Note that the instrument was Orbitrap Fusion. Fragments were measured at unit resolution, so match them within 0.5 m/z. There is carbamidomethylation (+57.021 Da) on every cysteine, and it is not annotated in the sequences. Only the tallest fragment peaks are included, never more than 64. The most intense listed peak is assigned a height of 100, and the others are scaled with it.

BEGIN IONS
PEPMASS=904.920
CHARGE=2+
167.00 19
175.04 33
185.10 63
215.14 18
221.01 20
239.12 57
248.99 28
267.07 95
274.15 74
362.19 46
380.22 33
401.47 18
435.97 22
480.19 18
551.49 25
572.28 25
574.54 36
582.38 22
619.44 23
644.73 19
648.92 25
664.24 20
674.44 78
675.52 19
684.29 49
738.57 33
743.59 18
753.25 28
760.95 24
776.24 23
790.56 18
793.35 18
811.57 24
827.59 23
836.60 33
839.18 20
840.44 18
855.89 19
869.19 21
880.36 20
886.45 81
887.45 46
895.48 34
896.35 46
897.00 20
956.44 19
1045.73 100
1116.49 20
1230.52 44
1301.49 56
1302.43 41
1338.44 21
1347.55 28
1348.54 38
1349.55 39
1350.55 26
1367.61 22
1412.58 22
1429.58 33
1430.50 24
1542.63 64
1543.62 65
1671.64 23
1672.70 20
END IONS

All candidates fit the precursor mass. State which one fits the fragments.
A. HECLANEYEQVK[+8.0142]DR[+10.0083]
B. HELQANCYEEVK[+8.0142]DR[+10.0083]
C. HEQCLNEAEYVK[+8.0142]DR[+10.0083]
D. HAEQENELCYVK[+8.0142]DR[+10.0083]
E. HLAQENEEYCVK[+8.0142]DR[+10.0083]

B
Ion types: b and y; matched: 6 for A, 14 for B, 7 for C, 4 for D and 6 for E.

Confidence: 99%
Matched peaks: y1-H2O = 167.00, y1 = 185.10, a2 = 239.12, b2-H2O = 248.99, b2 = 267.07, b3-H2O = 362.19, b3 = 380.22, a4 = 480.19, y5 = 664.24, y6 = 793.35, y13-H2O²⁺ = 827.59, y13²⁺ = 836.60, precursor-H2O²⁺ = 896.35, y7 = 956.44, y8 = 1116.49, y9 = 1230.52, y10 = 1301.49, y10 13C = 1302.43, y11-NH3 = 1412.58, y11 = 1429.58, y11 13C = 1430.50, y12 = 1542.63, y12 13C = 1543.62, y13 = 1671.64, y13 13C = 1672.70